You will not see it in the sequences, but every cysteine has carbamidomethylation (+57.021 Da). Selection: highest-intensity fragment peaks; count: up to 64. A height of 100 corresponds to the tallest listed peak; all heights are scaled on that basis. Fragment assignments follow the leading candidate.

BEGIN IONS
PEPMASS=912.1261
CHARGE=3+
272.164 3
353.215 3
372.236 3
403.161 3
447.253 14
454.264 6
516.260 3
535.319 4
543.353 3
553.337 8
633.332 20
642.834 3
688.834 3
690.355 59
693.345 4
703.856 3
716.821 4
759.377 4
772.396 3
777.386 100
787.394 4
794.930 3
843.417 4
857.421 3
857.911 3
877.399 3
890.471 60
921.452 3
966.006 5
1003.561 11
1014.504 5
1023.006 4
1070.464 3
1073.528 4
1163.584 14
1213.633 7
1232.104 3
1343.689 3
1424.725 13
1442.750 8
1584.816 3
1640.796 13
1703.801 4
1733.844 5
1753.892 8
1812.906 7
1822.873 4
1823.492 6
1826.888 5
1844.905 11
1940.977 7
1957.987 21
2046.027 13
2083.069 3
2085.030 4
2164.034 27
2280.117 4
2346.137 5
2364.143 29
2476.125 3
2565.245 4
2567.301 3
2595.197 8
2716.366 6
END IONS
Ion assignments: {"y6": 690.355, "y7 +S": 777.386, "y8 +L": 890.471, "y21^3+": 787.394, "b16": 1844.905, "b17 +L": 1957.987, "b18^2+ +S": 1023.006, "y7-18": 759.377, "y15-18^2+": 843.417, "b9-17": 1014.504, "b16-18": 1826.888, "b17-17": 1940.977}
ID: IFNMVTDLPQRDPTDTLSPLDMSK
Reliability: 60%
Observed mass: 2733.356 Da

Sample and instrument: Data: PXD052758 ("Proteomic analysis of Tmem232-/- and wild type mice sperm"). Taxon: Mus musculus. The digest was prepared with trypsin. Acquisition instrument: timsTOF Pro. Charge deconvolution was applied to those fragments whose charge was readable.